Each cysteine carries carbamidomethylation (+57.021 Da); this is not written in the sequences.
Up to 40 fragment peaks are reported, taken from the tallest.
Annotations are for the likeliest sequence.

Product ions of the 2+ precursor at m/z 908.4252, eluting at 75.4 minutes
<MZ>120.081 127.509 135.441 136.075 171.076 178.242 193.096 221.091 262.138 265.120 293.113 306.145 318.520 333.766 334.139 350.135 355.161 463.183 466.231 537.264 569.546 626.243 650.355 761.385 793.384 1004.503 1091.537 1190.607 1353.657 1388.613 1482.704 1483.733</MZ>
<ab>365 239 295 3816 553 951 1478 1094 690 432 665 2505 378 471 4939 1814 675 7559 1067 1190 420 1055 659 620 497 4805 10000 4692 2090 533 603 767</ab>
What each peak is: 262.138 -> y2 +DK, 466.231 -> y4 +GF, 537.264 -> y5 +A, 650.355 -> y6 +L, 1004.503 -> y9 +PEQ, 1091.537 -> y10 +S, 1190.607 -> y11 +V, 1353.657 -> y12 +Y, 1482.704 -> y13 +E, 171.076 -> b2 +[Acetyl]-AG, 334.139 -> b3 +Y, 463.183 -> b4 +E, 626.243 -> b5 +Y, 761.385 -> y7-NH3, 306.145 -> a3, 193.096 -> GY-CO internal, 221.091 -> GY internal, 265.120 -> YE-CO internal, 293.113 -> YE internal, 350.135 -> GYE internal, 355.161 -> PEQ internal, 120.081 -> imm(F), 136.075 -> imm(Y)
Possible identities: {"[Acetyl]-AGYEYVSPEQLAGFDK": 0.99}
Elemental formula: C83H118N18O28 | Calculated mass: 1814.8363 Da | Intensity explained: 92% | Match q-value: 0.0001 | Protein: Ethanolaminephosphotransferase 1 (SELENOI, Q9C0D9) | Protein positions: 2-17 | Taxon: Homo sapiens | Order not shown by the fragments: A1-G2, P8-Q10, G13-F14, D15-K16

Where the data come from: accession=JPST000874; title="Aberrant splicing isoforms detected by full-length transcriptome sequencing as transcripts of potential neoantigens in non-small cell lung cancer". The sample was prepared from Homo sapiens. Enzyme used for proteolysis: trypsin. MS instrument: Orbitrap Fusion Lumos.